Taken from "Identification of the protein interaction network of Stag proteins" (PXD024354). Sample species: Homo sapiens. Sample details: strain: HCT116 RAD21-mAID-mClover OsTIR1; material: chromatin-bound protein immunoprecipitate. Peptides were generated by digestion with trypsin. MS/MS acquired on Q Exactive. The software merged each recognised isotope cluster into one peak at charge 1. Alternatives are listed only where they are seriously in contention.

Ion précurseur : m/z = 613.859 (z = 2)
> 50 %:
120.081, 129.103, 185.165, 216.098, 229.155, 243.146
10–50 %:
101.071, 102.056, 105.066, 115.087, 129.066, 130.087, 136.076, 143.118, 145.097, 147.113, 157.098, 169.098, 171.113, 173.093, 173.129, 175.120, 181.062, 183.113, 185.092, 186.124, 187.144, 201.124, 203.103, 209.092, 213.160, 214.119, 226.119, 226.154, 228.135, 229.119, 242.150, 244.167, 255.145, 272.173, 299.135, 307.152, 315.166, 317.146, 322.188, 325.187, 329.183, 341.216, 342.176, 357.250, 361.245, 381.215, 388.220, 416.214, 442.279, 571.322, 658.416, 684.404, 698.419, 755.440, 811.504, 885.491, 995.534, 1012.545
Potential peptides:
  TTNVLGAVNKPL 99%
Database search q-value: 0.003
Protein match: Sister chromatid cohesion protein PDS5 homolog B (PDS5B, Q9NTI5)
Observed mass: 1225.703 Da
Peptide ends: one end was not made by the enzyme
Peaks accounted for: 185.092: b2-H2O, 203.103: b2, 229.155: y2, 299.135: b3-H2O, 317.146: b3, 357.250: y3, 388.220: a4, 416.214: b4, 698.419: y7, 811.504: y8